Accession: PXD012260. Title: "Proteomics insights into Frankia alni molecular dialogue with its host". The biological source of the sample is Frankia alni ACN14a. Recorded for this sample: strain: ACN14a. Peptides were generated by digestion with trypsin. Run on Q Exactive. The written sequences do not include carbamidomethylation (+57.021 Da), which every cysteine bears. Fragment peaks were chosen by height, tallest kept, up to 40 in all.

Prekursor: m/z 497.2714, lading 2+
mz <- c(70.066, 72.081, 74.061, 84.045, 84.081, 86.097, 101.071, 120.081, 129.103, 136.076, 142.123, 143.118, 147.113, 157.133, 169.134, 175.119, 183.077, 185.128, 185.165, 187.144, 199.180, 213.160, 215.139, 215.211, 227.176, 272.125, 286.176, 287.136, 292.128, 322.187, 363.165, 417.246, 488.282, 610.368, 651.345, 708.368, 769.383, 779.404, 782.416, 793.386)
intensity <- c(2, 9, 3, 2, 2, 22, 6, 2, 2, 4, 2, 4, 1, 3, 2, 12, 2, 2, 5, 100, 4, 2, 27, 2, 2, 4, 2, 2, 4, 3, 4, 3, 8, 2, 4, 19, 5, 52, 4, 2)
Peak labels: 74.061 -> a(1), 84.045 -> imm E-18, 86.097 -> imm L/I, 136.076 -> imm Y, 157.133 -> int(LA-28), 175.119 -> y(1), 185.128 -> int(LA), 187.144 -> a(2), 215.139 -> b(2), 286.176 -> b(3), 287.136 -> y(2)-17, 292.128 -> int(AGY), 363.165 -> int(AGYA), 417.246 -> y(3), 488.282 -> y(4), 651.345 -> y(5), 708.368 -> y(6), 779.404 -> y(7)
Best candidate: TLAGYAIER
Confidence: 99%
Chemical formula: C44H72N12O14
Calculated mass: 992.5291 Da
Precursor error: -0.9 ppm
Bonds covered: 6 of 8
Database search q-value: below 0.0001
Protein: Broad-specificity linear acyl-CoA dehydrogenase FadE5 (FRAAL0066, Q0RUJ1)
Position in protein: 199-207